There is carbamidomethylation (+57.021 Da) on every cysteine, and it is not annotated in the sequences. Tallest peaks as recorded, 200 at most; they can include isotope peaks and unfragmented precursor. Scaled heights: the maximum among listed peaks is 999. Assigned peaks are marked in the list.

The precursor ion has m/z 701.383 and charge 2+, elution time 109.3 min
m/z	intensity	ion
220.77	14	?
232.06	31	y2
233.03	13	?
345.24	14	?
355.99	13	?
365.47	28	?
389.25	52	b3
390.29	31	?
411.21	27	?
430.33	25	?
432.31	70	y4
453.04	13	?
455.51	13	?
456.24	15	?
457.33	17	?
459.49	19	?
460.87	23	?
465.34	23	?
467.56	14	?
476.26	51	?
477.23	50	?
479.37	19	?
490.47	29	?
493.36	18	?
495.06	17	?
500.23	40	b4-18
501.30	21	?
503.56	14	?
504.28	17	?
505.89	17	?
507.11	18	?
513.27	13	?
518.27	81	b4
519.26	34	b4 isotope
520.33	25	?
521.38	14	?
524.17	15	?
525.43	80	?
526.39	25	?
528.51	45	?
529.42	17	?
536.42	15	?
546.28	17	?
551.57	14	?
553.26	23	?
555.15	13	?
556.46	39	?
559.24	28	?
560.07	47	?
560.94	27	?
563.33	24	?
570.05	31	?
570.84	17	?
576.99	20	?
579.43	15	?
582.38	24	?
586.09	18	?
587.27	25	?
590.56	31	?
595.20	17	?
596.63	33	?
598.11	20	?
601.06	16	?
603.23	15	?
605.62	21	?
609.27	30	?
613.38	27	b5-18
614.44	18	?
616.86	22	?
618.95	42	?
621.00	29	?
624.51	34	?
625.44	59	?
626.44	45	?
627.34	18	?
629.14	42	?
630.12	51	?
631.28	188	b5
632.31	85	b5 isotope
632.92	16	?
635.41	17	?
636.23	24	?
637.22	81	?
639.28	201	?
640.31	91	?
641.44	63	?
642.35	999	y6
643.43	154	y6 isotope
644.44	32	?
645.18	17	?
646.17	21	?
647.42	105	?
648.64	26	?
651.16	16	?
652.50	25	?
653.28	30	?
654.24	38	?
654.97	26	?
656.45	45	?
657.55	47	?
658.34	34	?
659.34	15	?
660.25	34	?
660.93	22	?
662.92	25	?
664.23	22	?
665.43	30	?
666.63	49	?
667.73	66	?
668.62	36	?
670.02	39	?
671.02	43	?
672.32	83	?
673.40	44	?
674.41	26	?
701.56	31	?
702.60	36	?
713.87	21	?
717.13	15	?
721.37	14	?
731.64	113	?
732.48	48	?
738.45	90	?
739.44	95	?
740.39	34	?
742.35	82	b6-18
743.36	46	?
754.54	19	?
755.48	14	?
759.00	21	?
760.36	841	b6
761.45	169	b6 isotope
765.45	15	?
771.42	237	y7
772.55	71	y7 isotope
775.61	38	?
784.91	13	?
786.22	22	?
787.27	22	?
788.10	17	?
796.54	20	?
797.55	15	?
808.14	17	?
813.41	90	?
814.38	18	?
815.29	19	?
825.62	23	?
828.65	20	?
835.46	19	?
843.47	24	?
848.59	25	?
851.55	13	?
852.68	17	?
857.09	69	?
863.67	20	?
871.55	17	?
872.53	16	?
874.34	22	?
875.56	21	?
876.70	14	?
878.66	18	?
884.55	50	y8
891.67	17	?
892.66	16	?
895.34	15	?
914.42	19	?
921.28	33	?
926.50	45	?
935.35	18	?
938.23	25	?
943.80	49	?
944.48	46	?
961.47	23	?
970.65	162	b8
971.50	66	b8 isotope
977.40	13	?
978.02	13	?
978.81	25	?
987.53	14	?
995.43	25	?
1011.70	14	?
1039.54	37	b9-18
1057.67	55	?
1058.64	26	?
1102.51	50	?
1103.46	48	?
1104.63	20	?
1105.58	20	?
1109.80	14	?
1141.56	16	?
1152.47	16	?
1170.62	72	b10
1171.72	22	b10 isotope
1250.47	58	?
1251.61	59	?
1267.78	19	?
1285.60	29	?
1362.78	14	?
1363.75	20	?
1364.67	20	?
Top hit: IQFELEPISLNV - 0.99
Theoretical neutral mass: 1400.7551 Da
From protein: Uncharacterized protein (mhp385, Q600R9)
Species: Mesomycoplasma hyopneumoniae
Observed mass: 1400.751 Da

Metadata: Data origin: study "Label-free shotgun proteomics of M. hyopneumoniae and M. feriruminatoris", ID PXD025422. Species in the dataset: Mesomycoplasma hyopneumoniae 232 and Mycoplasma feriruminatoris. Proteins were subjected to digestion with trypsin. MS instrument: LTQ Orbitrap Velos | fragmentation: CID. MS2 resolution: low (0.5 m/z tolerance).